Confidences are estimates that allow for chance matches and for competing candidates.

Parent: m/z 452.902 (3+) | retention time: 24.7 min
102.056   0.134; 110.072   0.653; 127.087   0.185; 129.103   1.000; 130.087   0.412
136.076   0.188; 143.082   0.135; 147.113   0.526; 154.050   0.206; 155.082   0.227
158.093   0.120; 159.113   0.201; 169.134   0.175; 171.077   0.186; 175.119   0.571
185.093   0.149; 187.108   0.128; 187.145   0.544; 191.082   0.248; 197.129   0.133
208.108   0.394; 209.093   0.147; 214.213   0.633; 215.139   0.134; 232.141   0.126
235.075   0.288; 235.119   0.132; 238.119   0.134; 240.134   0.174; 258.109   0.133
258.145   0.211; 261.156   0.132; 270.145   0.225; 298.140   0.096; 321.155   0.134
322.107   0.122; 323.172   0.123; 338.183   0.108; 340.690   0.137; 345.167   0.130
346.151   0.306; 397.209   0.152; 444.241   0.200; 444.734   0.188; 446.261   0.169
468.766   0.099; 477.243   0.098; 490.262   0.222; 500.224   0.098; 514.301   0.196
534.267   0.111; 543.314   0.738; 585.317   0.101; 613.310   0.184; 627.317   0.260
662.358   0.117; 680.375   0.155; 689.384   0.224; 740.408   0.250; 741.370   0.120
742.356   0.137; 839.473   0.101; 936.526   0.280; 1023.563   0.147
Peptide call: VSM(ox)SPVLHTQNK [0.99]
PTMs: oxidation on M3; Chemical formula: C57H97N17O19S; Matched intensity: 33%; Backbone bonds with an ion: 9 of 11; Protein: Nuclear pore membrane glycoprotein 210 (NUP210, Q8TEM1); Organism: Homo sapiens; Measured neutral mass: 1355.684 Da
Peaks accounted for:
- 110.072: immonium H
- 129.103: y1-H2O+
- 130.087: y1-NH3+
- 147.113: y1+
- 159.113: a2+
- 187.108: b2+
- 261.156: y2+
- 270.145: b3-CH4SO+
- 322.107: internal SM(ox)S
- 468.766: y8++
- 490.262: y4+
- 627.317: y5+
- 740.408: y6+
- 839.473: y7+
- 936.526: y8+
- 1023.563: y9+

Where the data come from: Experimental condition: material: SDS-PAGE gel band of immunoprecipitate; treatment: immunoprecipitation with monoclonal antibody; extract: antibody pull-down, in-gel digest. Proteins were digested with trypsin. The peptide ions were fragmented by HCD.